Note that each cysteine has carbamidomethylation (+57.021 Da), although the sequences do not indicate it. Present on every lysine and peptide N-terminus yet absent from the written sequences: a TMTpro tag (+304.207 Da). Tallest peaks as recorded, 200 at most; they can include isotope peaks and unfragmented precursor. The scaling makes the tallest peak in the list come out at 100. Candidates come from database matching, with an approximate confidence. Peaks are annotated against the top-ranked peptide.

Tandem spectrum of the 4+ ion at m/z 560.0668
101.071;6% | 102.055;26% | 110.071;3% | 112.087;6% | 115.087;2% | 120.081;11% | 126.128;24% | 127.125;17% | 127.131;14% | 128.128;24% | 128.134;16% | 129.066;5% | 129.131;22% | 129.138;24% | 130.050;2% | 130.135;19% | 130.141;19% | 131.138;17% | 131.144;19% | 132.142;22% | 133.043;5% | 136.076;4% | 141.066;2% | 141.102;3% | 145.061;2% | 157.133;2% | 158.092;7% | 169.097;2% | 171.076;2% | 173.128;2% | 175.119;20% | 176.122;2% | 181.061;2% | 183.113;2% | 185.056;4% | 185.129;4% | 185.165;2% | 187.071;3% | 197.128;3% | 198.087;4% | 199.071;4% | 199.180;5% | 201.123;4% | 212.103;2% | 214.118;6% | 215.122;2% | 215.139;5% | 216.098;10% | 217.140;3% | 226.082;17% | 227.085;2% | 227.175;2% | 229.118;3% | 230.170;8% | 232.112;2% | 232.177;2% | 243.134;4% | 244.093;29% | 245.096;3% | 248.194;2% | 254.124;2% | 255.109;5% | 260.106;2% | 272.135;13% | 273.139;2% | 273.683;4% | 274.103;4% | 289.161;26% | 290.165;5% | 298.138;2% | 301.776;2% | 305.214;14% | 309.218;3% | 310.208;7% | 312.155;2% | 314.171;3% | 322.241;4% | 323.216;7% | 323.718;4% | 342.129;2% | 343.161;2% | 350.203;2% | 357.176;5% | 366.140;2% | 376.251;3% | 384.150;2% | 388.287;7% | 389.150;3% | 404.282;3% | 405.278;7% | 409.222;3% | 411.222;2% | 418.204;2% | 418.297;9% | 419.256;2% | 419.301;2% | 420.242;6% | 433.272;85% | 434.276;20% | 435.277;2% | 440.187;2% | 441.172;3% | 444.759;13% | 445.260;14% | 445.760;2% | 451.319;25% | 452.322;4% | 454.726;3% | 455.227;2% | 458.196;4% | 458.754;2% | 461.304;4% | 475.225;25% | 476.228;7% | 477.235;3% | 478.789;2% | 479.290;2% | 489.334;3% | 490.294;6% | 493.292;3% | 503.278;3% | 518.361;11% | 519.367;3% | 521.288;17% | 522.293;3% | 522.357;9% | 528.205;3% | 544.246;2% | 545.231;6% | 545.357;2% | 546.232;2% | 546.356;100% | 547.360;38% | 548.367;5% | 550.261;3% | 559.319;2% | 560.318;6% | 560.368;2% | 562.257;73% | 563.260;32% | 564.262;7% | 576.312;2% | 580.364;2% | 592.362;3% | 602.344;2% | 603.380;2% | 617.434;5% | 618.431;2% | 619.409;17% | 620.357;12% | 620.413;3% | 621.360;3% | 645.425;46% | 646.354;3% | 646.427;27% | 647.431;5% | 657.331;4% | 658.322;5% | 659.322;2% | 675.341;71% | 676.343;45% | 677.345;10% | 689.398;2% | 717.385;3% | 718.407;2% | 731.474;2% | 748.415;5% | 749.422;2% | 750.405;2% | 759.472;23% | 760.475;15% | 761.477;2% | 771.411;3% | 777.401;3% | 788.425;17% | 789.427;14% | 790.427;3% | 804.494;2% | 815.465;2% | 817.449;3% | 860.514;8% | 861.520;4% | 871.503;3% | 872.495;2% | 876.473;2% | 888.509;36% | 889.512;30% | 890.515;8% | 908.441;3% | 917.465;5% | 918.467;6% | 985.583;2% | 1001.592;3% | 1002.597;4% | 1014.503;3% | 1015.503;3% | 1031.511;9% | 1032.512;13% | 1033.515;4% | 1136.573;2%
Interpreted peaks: 101.071 immonium Q, 102.055 immonium E, 126.128 tag reporter, 127.125 tag reporter, 127.131 tag reporter, 128.128 tag reporter, 128.134 tag reporter, 129.131 tag reporter, 129.138 tag reporter, 130.135 tag reporter, 130.141 tag reporter, 131.138 tag reporter, 131.144 tag reporter, 132.142 tag reporter, 133.043 immonium C(cam), 305.214 cleaved tag, 310.208 y3++, 420.242 b1, 451.319 y1, 452.322 y1 isotope, 493.292 a2, 503.278 b2-H2O, 521.288 b2, 522.293 b2 isotope, 522.357 y2, 592.362 a3, 602.344 b3-H2O, 619.409 y3, 620.357 b3, 620.413 y3 isotope, 621.360 b3 isotope, 748.415 b4, 749.422 b4 isotope, 804.494 y5, 908.441 b5
Suggested sequence: DTVQCVEIAIANPAK (prob. 0.90)
Modified residues: only the fixed ones
Formula: C85[13C]14H167N21[15N]4O30S
Calculated mass: 2236.2382 Da
Precursor error: -0.1 ppm
Explained intensity: 24%
Bond coverage: 9 of 14
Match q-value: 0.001
Order not shown by the fragments: V6-I10, A11-N12
Probably co-isolated: QLVNEIISGENR [z=3] - 175.119 y1, 289.161 y2, 418.204 y3, 475.225 y4, 546.356 b2, 562.257 y5, 645.425 b3, 675.341 y6, 759.472 b4, 788.425 y7, 888.509 b5, 917.465 y8, 1001.592 b6, 1031.511 y9

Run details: The material is from Arabidopsis thaliana. Experimental condition: material: seedlings; medium: MS solid medium. Digestion protease: trypsin. Instrument = Q Exactive HF; fragmentation = HCD.